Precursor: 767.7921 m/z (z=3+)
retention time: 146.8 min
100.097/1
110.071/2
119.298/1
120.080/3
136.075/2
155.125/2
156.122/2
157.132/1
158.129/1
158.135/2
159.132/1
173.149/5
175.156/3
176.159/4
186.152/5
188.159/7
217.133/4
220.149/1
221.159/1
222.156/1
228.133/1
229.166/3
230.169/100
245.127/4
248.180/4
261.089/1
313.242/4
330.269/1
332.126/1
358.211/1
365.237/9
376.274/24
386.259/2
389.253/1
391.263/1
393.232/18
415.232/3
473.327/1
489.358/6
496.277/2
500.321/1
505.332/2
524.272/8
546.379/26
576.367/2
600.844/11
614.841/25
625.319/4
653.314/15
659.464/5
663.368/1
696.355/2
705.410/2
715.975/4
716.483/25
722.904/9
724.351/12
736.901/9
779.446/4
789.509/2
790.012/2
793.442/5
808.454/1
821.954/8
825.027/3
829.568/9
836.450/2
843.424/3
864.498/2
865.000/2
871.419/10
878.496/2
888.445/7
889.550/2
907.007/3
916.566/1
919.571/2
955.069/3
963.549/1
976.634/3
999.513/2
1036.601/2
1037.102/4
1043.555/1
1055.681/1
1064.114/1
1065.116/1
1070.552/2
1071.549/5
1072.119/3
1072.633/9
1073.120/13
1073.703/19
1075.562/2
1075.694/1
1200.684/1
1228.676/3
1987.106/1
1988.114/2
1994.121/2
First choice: (tmt)-YMEAFK(tmt)PFLGIGLK(tmt) [high]
PTMs: a TMT 6/10/11-plex tag on the N-terminus, a TMT 6/10/11-plex tag on K6 and a TMT 6/10/11-plex tag on K14; Theoretical neutral mass: 2300.3575 Da; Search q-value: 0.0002; From protein: Importin subunit beta-1 (Kpnb1, P70168)
Peak annotations:
120.080: F immonium
136.075: Y immonium
217.133: int PF-CO
228.133: int GIG
230.169: intact tag
245.127: int PF
261.089: int ME
332.126: int MEA
358.211: int PFL
365.237: a1
376.274: y1
393.232: b1
415.232: int PFLG
489.358: y2
496.277: a2
505.332: int FK(tmt)
524.272: b2
546.379: y3
576.367: int AFK(tmt)
614.841: b6++
625.319: a3
653.314: b3
659.464: y4
663.368: b7++
696.355: a4
705.410: int EAFK(tmt)
715.975: y9++
716.483: y5
724.351: b4
736.901: b8++
789.509: y10++
790.012: y10++ isotope
793.442: b9++
821.954: b10++
825.027: y11++
829.568: y6
843.424: a5
871.419: b5
878.496: b11++
889.550: y12++
907.007: b12++
955.069: y13++
963.549: b13++
976.634: y7
1200.684: a6
1228.676: b6

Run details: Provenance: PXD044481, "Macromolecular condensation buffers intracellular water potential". The sample was taken from Mus musculus. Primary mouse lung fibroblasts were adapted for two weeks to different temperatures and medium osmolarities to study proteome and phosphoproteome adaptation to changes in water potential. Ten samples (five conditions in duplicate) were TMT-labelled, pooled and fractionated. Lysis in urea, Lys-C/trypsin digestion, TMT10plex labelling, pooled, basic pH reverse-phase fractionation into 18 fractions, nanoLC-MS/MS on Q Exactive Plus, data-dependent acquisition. Sample details: material: primary lung fibroblasts; tmt channels: control, hypoosmotic, hyperosmotic, low temperature, high temperature (duplicates) mixed in one run. Proteins were proteolysed with trypsin. Fragmentation type: HCD.